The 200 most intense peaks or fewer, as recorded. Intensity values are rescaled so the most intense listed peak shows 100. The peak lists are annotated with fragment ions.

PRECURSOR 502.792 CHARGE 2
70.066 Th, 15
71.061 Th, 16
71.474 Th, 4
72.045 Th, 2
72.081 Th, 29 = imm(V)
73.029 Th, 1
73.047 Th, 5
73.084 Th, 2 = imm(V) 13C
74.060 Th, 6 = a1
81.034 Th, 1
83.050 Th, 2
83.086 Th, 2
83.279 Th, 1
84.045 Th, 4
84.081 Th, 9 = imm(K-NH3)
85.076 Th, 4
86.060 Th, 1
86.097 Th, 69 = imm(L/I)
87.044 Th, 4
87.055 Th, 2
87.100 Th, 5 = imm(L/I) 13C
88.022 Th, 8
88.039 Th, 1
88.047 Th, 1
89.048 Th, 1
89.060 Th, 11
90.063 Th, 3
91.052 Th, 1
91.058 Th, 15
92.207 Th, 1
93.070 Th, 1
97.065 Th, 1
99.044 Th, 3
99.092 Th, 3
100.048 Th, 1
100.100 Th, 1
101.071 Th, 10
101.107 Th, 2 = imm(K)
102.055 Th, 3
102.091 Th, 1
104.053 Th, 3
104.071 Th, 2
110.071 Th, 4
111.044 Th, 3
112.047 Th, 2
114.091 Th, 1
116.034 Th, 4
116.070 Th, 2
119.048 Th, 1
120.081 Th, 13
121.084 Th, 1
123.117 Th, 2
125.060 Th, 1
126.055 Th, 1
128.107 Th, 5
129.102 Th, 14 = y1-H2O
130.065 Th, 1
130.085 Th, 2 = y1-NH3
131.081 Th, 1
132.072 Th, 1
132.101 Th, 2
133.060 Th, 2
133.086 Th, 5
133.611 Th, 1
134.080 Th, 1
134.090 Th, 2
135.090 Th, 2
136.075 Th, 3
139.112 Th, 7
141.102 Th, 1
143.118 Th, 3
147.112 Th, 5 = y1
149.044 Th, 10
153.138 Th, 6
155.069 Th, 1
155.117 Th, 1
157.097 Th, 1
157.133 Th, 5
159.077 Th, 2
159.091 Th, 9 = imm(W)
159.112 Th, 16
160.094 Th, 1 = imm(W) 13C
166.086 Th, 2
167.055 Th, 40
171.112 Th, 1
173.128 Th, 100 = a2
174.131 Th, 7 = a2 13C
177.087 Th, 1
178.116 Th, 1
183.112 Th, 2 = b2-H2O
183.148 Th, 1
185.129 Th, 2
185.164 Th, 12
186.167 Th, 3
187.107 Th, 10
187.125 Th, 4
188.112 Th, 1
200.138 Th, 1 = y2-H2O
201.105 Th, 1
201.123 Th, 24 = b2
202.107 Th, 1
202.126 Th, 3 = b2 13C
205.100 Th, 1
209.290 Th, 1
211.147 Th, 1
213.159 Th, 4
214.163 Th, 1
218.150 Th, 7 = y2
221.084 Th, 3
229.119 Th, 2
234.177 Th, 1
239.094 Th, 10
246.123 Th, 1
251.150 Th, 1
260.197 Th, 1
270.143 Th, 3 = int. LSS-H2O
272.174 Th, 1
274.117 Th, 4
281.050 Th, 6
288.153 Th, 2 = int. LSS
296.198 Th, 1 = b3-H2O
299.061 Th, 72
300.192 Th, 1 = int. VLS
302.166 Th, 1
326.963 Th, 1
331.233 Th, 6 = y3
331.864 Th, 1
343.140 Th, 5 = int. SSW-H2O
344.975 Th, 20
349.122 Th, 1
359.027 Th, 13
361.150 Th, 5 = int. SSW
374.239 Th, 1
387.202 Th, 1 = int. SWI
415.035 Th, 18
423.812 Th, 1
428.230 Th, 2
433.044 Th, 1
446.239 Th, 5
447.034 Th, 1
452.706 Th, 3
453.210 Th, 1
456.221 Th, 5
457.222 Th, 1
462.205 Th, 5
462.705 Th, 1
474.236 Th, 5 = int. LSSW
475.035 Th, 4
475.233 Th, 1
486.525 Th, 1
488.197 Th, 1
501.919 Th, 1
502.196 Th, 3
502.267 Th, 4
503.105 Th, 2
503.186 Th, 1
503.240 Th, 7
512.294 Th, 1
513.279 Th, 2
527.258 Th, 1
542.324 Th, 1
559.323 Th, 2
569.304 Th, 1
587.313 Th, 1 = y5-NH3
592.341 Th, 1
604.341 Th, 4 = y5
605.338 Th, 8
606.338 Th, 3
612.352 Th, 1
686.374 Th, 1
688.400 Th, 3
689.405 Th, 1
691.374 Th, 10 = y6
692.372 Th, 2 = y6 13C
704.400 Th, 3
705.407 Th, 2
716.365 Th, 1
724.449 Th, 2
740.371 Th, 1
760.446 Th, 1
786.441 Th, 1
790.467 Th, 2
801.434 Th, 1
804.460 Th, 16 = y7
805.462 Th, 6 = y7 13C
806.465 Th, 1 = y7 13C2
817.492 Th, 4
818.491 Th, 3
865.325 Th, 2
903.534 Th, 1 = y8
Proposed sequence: TVLSSWIAK
Confidence: 99%
Alternative assignments: none in contention
PTMs: none
Calculated monoisotopic mass: 1003.5702 Da
Share of listed intensity explained: 38%
Bonds covered: 7 of 8
Protein's organism: Homo sapiens
Observed mass: 1003.569 Da
Order not shown by the fragments: S5-W6

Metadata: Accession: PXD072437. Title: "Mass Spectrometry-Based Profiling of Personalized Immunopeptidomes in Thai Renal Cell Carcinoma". The biological material was derived from Homo sapiens. Conditions of this sample: material: kidney tumour tissue; clinical group: renal cell carcinoma; extract: HLA class I immunopeptides (W6/32 immunoprecipitation); fraction: 5. Peptides analyzed as is, no protease digest. Spectrometer: Q Exactive HF.